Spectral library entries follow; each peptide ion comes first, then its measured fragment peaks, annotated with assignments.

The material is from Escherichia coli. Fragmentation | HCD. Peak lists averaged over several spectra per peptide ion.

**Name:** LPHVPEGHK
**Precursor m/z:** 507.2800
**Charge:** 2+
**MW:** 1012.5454
mass/charge, RelativeIntensity, annotation
72.081, 530, imm. V
74.061, 176, 
75.056, 131, 
84.045, 210, imm. E-18
84.081, 514, imm. K-17
86.097, 774, imm. L/I
101.071, 94, 
101.108, 64, imm. K
102.055, 93, imm. E
110.072, 637, imm. H
115.087, 77, 
120.081, 422, 
127.087, 317, 
129.066, 88, 
129.102, 973, y1-18
130.086, 172, y1-17
136.076, 94, 
138.066, 60, 
147.113, 291, y1
166.061, 89, 
169.061, 128, 
175.119, 242, 
176.107, 69, 
182.129, 66, 
183.113, 128, 
183.149, 187, a2
185.165, 65, 
186.087, 291, 
187.108, 76, 
195.088, 66, int. GH
200.139, 176, 
201.124, 67, 
209.140, 484, int. HV-28
210.124, 107, 
211.144, 123, b2
228.134, 107, 
235.119, 516, int. PH
237.135, 551, int. HV
244.166, 70, 
248.161, 92, 
256.129, 152, 
330.193, 75, b3-18
341.191, 137, y3
348.203, 195, b3
393.204, 125, y7-18^2
402.212, 583, y7^2
421.183, 134, int. PEGH
430.241, 138, 
439.192, 108, 
441.732, 109, y8-18^2
447.273, 102, b4
450.738, 622, y8^2
482.273, 117, 
488.782, 61, 
489.790, 88, 
498.274, 81, parent-18^2
549.278, 237, y5-18
567.289, 999, y5
629.341, 202, 
648.346, 77, y6-18
666.357, 294, y6
757.427, 64, 
764.368, 69, 
803.416, 195, y7
//
Estimated confidence: secure

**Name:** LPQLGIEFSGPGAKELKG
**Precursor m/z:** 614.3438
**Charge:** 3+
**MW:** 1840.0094
mass/charge, RelativeIntensity, annotation
129.102, 545, 
130.086, 227, 
136.076, 300, 
143.118, 190, 
147.113, 427, 
157.133, 263, 
169.097, 144, 
175.119, 177, 
183.149, 239, a2
185.128, 247, 
186.123, 319, y2-18
197.128, 126, 
199.180, 326, 
211.144, 173, b2
214.118, 137, 
215.139, 658, 
217.098, 132, 
227.175, 181, 
256.165, 130, 
260.197, 443, 
300.155, 165, int. GIE
339.202, 434, b3
357.176, 341, 
367.234, 138, 
396.225, 187, int. PQLG
400.237, 999, y8^2
411.231, 147, 
428.252, 128, y4-18
428.748, 498, y9^2
456.245, 126, 
472.264, 211, y10^2
509.308, 397, b5
531.350, 366, 
540.275, 193, 
545.798, 120, y11^2
574.357, 196, y5
576.648, 206, y17^3
597.290, 159, 
622.395, 256, b6
638.350, 345, int. PQLGIE
644.434, 368, 
645.392, 151, y6
653.362, 136, 
695.372, 123, y14^2
702.415, 479, y7
751.434, 546, b7
751.913, 126, y15^2
755.467, 150, 
773.476, 742, 
799.467, 863, y8
807.435, 119, y16-17^2
856.488, 724, y9
872.550, 306, 
878.478, 128, 
898.502, 117, b8
912.451, 237, 
943.520, 584, y10
969.558, 126, 
986.588, 811, 
1000.568, 272, 
1090.588, 242, y11
1115.632, 213, 
1126.597, 127, 
1219.630, 131, y12
//
Estimated confidence: secure